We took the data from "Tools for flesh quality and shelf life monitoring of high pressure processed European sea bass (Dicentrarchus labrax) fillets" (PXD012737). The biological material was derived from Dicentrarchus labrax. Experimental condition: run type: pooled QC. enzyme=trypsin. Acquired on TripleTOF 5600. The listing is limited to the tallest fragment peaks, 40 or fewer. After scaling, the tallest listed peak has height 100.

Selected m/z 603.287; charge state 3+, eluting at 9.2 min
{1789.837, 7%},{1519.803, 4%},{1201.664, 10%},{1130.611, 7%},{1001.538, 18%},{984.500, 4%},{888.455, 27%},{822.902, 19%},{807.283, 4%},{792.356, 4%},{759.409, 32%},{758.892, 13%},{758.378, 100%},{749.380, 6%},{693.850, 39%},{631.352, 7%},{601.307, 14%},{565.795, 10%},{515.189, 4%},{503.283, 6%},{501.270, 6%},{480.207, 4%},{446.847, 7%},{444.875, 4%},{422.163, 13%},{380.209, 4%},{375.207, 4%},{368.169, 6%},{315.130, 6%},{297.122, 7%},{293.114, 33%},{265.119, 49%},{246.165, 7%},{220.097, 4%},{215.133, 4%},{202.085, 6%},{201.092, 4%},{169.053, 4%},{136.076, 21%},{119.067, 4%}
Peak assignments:
m/z 631.352: y5
m/z 759.409: y7 +GA
m/z 380.209: y7 2+
m/z 888.455: y8 +E
m/z 1001.538: y9 +L
m/z 501.270: y9 2+
m/z 565.795: y10 2+ +E
m/z 601.307: y11 2+ +A
m/z 693.850: y13 2+ +GQ
m/z 758.378: y14 2+ +E
m/z 822.902: y15 2+ +E
m/z 293.114: b2 +YE
m/z 422.163: b3 +E
m/z 984.500: y9-NH3
m/z 749.380: y14-H2O 2+
m/z 265.119: a2
m/z 297.122: internal EGQ-H2O
m/z 315.130: internal EGQ
m/z 136.076: Y immonium
Suggested sequence: YEEGQAELEGAQKEAR, 0.99
Modified residues: none
Chemical formula: C75H118N22O30
Matched intensity: 78%
Bond coverage: 9 of 15
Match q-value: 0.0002
Residues whose order the peaks leave open: G4-Q5, G10-A11, Q12-R16